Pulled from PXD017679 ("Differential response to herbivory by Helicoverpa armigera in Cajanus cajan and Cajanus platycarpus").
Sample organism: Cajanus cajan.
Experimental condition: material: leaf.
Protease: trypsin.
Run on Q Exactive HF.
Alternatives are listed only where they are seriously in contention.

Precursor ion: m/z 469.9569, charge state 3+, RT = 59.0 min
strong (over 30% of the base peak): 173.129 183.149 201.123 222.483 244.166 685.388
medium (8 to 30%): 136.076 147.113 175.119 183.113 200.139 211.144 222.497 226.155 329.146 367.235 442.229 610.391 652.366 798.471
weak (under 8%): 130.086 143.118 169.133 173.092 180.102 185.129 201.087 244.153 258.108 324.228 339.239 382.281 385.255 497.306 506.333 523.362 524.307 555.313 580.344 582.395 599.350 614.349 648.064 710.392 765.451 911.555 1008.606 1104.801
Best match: SIAKPIIAEQIPK (confidence 0.99)
Mods: none
Theoretical neutral mass: 1406.8497 Da
Error: -0.6 ppm
Backbone bonds with an ion: 8 of 12
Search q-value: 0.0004
Protein: Extended synaptotagmin-2 (KK1_047622, A0A151UDU8)
Taxon: Cajanus cajan
Order not shown by the fragments: S1-I2, A3-K4, E9-I11
What each peak is: 130.086 -> y1-NH3 | 147.113 -> y1 | 173.092 -> internal AE-CO | 173.129 -> a2 | 183.113 -> b2-H2O | 183.149 -> internal PI-CO | 185.129 -> internal IA | 200.139 -> internal AK | 201.087 -> internal AE | 201.123 -> b2 | 211.144 -> internal PI | 226.155 -> y2-H2O | 244.166 -> y2 | 258.108 -> internal EQ | 324.228 -> internal PII | 329.146 -> internal AEQ | 339.239 -> y3-H2O | 442.229 -> internal IAEQ | 497.306 -> b5 | 524.307 -> internal PIIAE | 582.395 -> a6 | 610.391 -> b6 | 614.349 -> y5 | 652.366 -> internal PIIAEQ | 685.388 -> y6 | 798.471 -> y7 | 911.555 -> y8 | 1008.606 -> y9